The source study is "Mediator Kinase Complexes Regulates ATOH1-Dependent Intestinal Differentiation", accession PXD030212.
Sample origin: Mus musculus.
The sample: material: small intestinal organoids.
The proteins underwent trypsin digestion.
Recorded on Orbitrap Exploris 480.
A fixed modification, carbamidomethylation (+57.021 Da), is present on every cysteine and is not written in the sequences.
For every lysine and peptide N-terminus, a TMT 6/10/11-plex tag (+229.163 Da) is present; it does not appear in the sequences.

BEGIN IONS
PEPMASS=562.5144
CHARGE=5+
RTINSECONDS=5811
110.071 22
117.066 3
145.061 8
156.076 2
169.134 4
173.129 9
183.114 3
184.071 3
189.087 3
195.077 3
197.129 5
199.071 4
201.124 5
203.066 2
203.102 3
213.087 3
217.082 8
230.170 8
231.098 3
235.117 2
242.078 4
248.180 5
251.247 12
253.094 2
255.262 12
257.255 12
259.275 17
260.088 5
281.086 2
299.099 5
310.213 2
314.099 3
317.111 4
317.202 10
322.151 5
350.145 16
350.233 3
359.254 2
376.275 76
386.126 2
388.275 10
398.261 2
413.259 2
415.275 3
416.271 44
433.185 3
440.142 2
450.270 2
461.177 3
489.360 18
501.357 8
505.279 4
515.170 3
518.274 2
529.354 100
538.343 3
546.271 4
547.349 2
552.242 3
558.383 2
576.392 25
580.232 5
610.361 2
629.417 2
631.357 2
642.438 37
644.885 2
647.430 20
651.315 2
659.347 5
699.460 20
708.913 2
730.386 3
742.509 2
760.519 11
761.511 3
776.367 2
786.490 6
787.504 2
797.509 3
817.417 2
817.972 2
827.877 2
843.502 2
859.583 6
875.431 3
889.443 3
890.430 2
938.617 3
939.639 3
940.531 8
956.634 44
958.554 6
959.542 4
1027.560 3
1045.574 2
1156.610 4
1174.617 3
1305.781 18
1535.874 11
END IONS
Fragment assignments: 376.275: y1, 489.360: y2, 576.392: y3, 647.430: y4, 760.519: y5, 859.583: y6, 956.634: y7, 547.349: y8++, 1305.781: y10, 1535.874: y12, 817.972: y13++, 317.202: b1, 416.271: b2, 529.354: b3, 642.438: b4, 699.460: b5, 786.490: b6, 1045.574: b9, 1174.617: b10, 359.254: y1-NH3, 558.383: y3-H2O, 629.417: y4-H2O, 742.509: y5-H2O, 938.617: y7-H2O, 538.343: y8-H2O++, 708.913: y11-H2O++, 398.261: b2-H2O, 940.531: b8-H2O, 1027.560: b9-H2O, 1156.610: b10-H2O, 388.275: a2, 501.357: a3, 117.066: int. GS-CO, 145.061: int. GS, 169.134: int. PV-CO, 173.129: int. VT-CO, 183.114: int. VT-H2O, 189.087: int. SE-CO, 197.129: int. PV, 199.071: int. SE-H2O, 201.124: int. VT, 203.066: int. DS, 203.102: int. TE-CO, 213.087: int. PD, 217.082: int. SE, 231.098: int. TE, 235.117: int. HP, 242.078: int. SGD-H2O, 253.094: int. DH, 260.088: int. SGD, 310.213: int. PVL, 317.111: int. GSGD, 350.145: int. PDH, 546.271: int. PDHPV, 659.347: int. PDHPVL, 110.071: imm H, 230.170: cleaved tag
Ranking:
- SVLLGSGDSEVTEPDHPVLASIK (0.99)
Monoisotopic mass: 2807.5322 Da
Error: +1.2 ppm
Cleavages seen: 18 of 22
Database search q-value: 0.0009
Organism: Mus musculus
Observed mass: 2807.536 Da
Residues whose order the peaks leave open: G7-S9, T12-E13, P14-D15